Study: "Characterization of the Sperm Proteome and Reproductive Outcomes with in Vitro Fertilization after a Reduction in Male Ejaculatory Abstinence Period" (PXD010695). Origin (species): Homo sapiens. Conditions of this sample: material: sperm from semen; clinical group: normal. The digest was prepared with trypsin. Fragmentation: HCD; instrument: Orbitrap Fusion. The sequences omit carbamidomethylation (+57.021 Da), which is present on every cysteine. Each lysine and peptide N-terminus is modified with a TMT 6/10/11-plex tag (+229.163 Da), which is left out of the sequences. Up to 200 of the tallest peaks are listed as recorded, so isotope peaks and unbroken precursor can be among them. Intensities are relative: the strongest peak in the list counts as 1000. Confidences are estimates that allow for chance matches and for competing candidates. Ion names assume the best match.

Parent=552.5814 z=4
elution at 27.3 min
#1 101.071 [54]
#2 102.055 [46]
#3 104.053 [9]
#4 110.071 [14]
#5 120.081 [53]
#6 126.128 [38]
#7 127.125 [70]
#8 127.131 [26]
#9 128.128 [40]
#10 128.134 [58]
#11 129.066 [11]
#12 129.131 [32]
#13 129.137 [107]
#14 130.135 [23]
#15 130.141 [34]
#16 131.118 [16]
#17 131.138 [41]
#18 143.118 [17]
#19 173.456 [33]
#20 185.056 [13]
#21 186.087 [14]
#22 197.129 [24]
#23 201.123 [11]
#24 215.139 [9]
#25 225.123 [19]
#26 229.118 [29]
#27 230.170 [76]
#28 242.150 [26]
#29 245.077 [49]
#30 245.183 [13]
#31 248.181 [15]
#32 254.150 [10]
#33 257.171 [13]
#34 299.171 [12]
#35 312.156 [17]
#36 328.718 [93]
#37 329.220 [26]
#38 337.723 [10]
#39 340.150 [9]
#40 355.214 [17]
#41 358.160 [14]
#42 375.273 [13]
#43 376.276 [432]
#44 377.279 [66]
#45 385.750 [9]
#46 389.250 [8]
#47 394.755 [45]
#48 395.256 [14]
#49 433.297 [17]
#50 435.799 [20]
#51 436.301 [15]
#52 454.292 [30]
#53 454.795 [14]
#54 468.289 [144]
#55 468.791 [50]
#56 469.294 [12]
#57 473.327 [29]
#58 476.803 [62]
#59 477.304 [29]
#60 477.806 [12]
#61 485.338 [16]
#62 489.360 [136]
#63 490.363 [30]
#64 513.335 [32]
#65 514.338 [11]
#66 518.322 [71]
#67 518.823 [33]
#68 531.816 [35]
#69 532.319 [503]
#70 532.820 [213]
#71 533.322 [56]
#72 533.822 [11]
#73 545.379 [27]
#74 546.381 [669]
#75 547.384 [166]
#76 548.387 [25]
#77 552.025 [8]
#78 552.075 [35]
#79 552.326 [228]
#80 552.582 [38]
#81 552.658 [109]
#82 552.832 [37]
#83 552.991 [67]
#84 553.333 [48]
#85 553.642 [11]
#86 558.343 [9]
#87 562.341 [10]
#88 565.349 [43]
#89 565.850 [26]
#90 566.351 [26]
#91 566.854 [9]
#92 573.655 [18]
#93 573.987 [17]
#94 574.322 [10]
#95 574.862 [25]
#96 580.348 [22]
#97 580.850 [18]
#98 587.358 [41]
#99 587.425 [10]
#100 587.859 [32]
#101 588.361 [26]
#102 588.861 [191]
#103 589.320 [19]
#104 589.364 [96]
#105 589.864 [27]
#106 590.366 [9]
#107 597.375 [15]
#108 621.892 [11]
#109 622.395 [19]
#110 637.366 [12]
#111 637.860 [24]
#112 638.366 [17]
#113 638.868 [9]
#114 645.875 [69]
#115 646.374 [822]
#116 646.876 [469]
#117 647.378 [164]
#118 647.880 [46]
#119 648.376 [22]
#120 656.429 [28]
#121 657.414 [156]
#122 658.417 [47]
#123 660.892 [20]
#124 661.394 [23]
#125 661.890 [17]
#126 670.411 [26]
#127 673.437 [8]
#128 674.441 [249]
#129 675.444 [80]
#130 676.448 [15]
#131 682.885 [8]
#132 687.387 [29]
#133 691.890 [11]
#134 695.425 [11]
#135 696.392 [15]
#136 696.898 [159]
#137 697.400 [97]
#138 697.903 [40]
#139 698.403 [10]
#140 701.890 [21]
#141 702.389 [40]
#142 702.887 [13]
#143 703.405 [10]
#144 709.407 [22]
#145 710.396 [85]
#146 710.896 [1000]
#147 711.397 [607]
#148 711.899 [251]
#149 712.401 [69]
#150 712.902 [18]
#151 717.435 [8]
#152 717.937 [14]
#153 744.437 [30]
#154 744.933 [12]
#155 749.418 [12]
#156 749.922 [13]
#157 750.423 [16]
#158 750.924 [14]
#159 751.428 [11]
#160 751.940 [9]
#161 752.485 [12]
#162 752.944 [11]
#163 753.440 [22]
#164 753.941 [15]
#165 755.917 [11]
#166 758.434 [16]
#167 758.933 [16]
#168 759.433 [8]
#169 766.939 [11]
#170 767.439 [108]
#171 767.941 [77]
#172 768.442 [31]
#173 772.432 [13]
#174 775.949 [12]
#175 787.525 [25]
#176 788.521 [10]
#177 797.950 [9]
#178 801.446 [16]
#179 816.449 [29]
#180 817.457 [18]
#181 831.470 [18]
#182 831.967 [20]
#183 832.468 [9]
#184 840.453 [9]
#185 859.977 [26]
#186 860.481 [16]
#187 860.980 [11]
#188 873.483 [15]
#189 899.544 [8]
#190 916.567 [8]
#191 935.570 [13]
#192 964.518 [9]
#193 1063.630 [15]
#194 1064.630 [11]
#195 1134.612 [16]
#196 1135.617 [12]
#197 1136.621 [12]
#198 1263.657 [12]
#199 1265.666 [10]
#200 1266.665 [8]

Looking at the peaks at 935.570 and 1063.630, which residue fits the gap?
The separation is 128.060, consistent with glutamine (Q) at residue mass 128.059.

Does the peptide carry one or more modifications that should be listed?
Yes, the peptide carries deamidation on N8.

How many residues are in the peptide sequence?
It has 14 residues.

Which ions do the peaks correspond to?
101.071 imm. Q; 102.055 imm. E; 120.081 imm. F; 126.128 reporter; 127.125 reporter; 127.131 reporter; 128.128 reporter; 128.134 reporter; 129.131 reporter; 129.137 reporter; 130.135 reporter; 130.141 reporter; 131.138 reporter; 186.087 int QG; 201.123 int LN[Deamidated]-CO; 229.118 int LN[Deamidated]; 230.170 cleaved tag; 242.150 int QL; 245.077 int N[Deamidated]E; 245.183 y2++; 299.171 int LQG; 337.723 y4++; 340.150 int LN[Deamidated]E-H2O; 358.160 int LN[Deamidated]E; 376.276 y1+; 377.279 y1+ isotope; 385.750 b4-H2O++; 394.755 b4++; 395.256 b4++ isotope; 468.289 b5++; 468.791 b5++ isotope; 469.294 b5++ 2nd isotope; 489.360 y2+; 490.363 y2+ isotope; 532.319 b6++; 532.820 b6++ isotope; 533.322 b6++ 2nd isotope; 533.822 b6++ 3rd isotope; 546.381 y3+; 547.384 y3+ isotope; 548.387 y3+ 2nd isotope; 552.582 p++++; 552.832 p++++ isotope; 580.348 b7-NH3++; 580.850 b7-NH3++ isotope; 587.425 b1+; 588.861 b7++; 589.364 b7++ isotope; 589.864 b7++ 2nd isotope; 590.366 b7++ 3rd isotope; 637.366 b8-H2O++; 637.860 b8-NH3++; 638.366 b8-NH3++ isotope; 638.868 b8-NH3++ 2nd isotope; 646.374 b8++; 646.876 b8++ isotope; 647.378 b8++ 2nd isotope; 647.880 b8++ 3rd isotope; 656.429 y4-H2O+; 657.414 y4-NH3+; 658.417 y4-NH3+ isotope; 674.441 y4+; 675.444 y4+ isotope; 676.448 y4+ 2nd isotope; 701.890 b9-H2O++; 702.389 b9-NH3++; 702.887 b9-NH3++ isotope; 710.896 b9++; 711.397 b9++ isotope; 711.899 b9++ 2nd isotope; 712.401 b9++ 3rd isotope; 758.434 b10-H2O++; 758.933 b10-H2O++ isotope; 759.433 b10-H2O++ 2nd isotope; 767.439 b10++; 767.941 b10++ isotope; 768.442 b10++ 2nd isotope; 787.525 y5+; 788.521 y5+ isotope; 831.470 b11++; 831.967 b11++ isotope; 832.468 b11++ 2nd isotope; 859.977 b12++; 860.481 b12++ isotope; 860.980 b12++ 2nd isotope; 899.544 y6-NH3+; 916.567 y6+; 935.570 b5+; 1063.630 b6+; 1064.630 b6+ isotope

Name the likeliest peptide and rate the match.
1. KGGSFQLN[Deamidated]ELQGLK 98%